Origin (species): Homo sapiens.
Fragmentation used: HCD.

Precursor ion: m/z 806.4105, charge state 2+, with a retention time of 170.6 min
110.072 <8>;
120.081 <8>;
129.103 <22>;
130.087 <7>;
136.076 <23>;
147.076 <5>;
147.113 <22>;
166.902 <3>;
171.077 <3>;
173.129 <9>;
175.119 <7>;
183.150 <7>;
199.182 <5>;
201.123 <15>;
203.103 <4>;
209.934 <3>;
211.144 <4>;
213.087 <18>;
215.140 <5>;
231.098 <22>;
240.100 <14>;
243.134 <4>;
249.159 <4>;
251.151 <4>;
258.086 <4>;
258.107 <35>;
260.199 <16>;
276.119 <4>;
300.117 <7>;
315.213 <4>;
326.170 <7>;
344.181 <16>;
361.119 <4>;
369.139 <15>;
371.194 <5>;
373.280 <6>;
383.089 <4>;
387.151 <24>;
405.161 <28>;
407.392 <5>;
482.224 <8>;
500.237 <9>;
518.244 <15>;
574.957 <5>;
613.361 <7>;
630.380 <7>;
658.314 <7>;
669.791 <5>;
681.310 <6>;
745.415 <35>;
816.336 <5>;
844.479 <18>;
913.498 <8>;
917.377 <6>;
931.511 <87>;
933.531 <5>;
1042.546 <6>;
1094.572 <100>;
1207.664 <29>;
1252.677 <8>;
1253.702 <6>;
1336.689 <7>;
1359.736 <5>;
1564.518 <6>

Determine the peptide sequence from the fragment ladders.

In neutral form, the 2+ precursor at m/z 806.4105 has a mass of 1610.806 Da.

The y ions, taken from the C-terminus, build up from water plus a proton (19.018):
y1 147.113: +128.095 = K
y2 260.199: +113.086 = L/I
y3 373.280: +113.081 = L/I
y5 630.380: +257.100 = possibly A + W, or C(+57.02) + P, or E + Q (order not shown)
y6 745.415: +115.035 = D
y7 844.479: +99.064 = V
y8 931.511: +87.032 = S
y9 1094.572: +163.061 = Y
y10 1207.664: +113.092 = L/I
y11 1336.689: +129.025 = E
Going from the last y ion to the whole peptide (MH+): 275.12 = possibly F + Q, or K + M(+15.99) (order not shown)

b ions read from the N-terminal end; the starting point is a proton (1.007):
b 276.119: +275.112 = possibly F + Q, or K + M(+15.99), or M(+15.99) + Q (order not shown)
b 405.161: +129.042 = E
b 518.244: +113.083 = L/I
b 681.310: +163.066 = Y

So far the sequence reads <275.112>ELYSVD<257.100>LLK, with masses in place of the unread parts. I and L are not distinguished.

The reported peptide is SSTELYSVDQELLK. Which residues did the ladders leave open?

275.112 = SST (calculated 275.112)
257.100 = QE (calculated 257.101)
Its calculated mass is 1610.804 Da, and the precursor gives 1610.806.

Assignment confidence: firm
Fragment ions: 129.103 y1-H2O; 130.087 y1-NH3; 136.076 imm. Y; 147.076 a2; 147.113 y1; 203.103 int TE-CO; 213.087 int TE-H2O; 215.140 int EL-CO; 231.098 int TE; 243.134 int EL; 258.107 b3-H2O; 260.199 y2; 276.119 b3; 326.170 int TEL-H2O; 344.181 int TEL; 371.194 int QEL; 373.280 y3; 387.151 b4-H2O; 405.161 b4; 500.237 b5-H2O; 518.244 b5; 613.361 y5-NH3; 630.380 y5; 681.310 b6; 745.415 y6; 844.479 y7; 913.498 y8-H2O; 931.511 y8; 1094.572 y9; 1207.664 y10; 1336.689 y11